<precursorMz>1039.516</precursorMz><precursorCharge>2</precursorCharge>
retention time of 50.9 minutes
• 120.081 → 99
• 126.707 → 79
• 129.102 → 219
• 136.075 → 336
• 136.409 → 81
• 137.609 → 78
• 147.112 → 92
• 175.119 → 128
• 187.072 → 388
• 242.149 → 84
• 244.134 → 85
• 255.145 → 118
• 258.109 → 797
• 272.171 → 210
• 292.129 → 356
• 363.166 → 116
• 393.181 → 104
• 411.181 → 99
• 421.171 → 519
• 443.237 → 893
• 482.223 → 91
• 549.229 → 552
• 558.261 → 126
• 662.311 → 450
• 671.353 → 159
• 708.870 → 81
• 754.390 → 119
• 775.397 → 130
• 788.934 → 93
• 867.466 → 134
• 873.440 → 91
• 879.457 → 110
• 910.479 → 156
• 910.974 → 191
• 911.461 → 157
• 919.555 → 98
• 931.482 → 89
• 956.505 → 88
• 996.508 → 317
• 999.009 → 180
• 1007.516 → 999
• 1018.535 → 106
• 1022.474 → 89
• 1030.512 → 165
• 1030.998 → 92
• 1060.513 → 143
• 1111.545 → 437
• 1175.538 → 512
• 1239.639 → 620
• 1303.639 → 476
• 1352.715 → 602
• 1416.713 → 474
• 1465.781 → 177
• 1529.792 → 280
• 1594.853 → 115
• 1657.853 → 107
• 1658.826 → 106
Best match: DAAYQIIKDELM[Oxidation]LDGNPR
Confidence: very high
Also possible: -
Modified residues: oxidation on M12 | Chemical formula: C89H144N24O31S | Calculated mass: 2077.0150 Da | Explained intensity: 82% | Backbone bonds with an ion: 14 of 17 | Neutral mass: 2077.017 Da
Identified fragments:
m/z 1007.516: precursor-CH4SO++
m/z 443.237: y4+
m/z 258.109: b3+
m/z 1239.639: y11-CH4SO+
m/z 1352.715: y12-CH4SO+
m/z 549.229: b5+
m/z 421.171: b4+
m/z 1175.538: y10+
m/z 1303.639: y11+
m/z 1416.713: y12+
m/z 662.311: b6+
m/z 1111.545: y10-CH4SO+
m/z 187.072: b2+
m/z 292.129: int(YQ)
m/z 136.075: immonium Y
m/z 996.508: y9-CH4SO+
m/z 1529.792: y13+
m/z 272.171: y2+
m/z 910.974: y15++
m/z 1030.512: precursor-H2O++
m/z 671.353: y6+
m/z 1060.513: y9+
m/z 867.466: y8-CH4SO+
m/z 775.397: b7+
m/z 175.119: y1+
m/z 558.261: y5+
m/z 754.390: y7-CH4SO+
m/z 255.145: y2-NH3+
m/z 363.166: int(AYQ)
m/z 1657.853: y14+
m/z 1018.535: b9+
m/z 1030.998: precursor-NH3++
m/z 931.482: y8+
m/z 242.149: int(QI)
m/z 708.870: y12++

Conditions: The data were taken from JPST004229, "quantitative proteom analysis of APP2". Sample from Arabidopsis thaliana. The sample was digested using trypsin. Note that the data were acquired on Orbitrap Exploris 480 with HCD fragmentation.